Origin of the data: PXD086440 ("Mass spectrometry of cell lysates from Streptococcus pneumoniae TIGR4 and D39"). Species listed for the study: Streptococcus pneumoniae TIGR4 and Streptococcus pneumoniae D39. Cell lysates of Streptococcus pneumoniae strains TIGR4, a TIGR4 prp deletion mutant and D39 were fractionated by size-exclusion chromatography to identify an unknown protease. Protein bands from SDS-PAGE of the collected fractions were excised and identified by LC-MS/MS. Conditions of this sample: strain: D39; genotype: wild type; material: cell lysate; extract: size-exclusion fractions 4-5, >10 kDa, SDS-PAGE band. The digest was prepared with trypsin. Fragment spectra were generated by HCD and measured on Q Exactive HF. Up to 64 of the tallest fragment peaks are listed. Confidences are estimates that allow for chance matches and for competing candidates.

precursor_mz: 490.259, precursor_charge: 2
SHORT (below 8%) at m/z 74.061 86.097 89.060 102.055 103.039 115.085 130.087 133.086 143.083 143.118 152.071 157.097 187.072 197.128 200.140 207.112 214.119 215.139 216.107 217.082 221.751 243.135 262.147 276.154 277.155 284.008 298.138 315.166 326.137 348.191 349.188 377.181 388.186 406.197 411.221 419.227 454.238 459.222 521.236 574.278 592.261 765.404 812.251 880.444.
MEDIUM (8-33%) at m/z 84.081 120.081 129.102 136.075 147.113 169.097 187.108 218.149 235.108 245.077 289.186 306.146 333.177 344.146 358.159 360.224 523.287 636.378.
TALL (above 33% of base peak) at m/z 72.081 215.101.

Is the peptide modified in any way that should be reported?
The answer is no.

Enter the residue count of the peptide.
The peptide is 9 residues long.

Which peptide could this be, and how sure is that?
VDELYAAAK (0.99)

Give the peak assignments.
72.081 imm(V), 84.081 imm(K-17), 86.097 imm(L/I), 102.055 imm(E), 115.085 internal AA-28, 129.102 y(1)-18, 130.087 y(1)-17, 136.075 imm(Y), 143.083 internal AA, 147.113 y(1), 187.108 a(2), 200.140 y(2)-18, 207.112 internal YA-28, 214.119 internal AAA, 215.101 b(2), 215.139 internal EL-28, 216.107 b(2) iso1, 217.082 internal DE-28, 218.149 y(2), 235.108 internal YA, 243.135 internal EL, 245.077 internal DE, 262.147 y(5)^2+, 277.155 internal LY, 289.186 y(3), 306.146 internal YAA, 326.137 b(3)-18, 344.146 b(3), 348.191 internal LYA, 358.159 internal DEL, 360.224 y(4), 377.181 internal YAAA, 388.186 internal ELY-18, 406.197 internal ELY, 419.227 internal LYAA, 523.287 y(5), 636.378 y(6), 765.404 y(7), 880.444 y(8)

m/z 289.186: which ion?
The ion at m/z 289.186 is y(3), corresponding to the last 3 residues (AAK), charge 1+.

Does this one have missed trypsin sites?
No missed sites.